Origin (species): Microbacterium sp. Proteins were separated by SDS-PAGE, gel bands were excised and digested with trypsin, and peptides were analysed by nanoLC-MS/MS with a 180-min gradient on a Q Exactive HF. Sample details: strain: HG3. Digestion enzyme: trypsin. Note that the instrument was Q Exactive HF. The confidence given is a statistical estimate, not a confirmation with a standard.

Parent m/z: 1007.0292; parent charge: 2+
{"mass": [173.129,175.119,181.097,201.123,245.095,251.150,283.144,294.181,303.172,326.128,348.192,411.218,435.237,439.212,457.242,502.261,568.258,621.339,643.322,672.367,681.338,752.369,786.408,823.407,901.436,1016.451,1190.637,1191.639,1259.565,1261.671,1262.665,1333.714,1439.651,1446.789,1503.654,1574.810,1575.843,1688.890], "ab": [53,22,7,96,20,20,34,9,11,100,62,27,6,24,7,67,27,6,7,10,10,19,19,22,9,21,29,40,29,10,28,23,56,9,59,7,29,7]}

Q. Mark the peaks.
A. y2 +FK 294.181 | y3 +Y 457.242 | y4 +W 643.322 | y9 1190.637 | y10 +A 1261.671 | b3 +MGH 326.128 | b4 +I 439.212 | b5 +E 568.258 | b6 +L 681.338 | b7 +A 752.369 | b8 +A 823.407 | a4 411.218 | internal PVTH 435.237 | y9 13C 1191.639

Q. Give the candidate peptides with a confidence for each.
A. MGHIELAAPVTHIWYFK
Match probability: 99%
Other candidates: none
Looks chimeric with: TVFYPM(ox)GWDDNGLPTER (2+), giving y1 175.119 | b2 201.123 | b3 348.192 | y4 502.261 | y6 672.367 | y7 786.408 | y8 901.436 | y11 1259.565 | y13 1503.654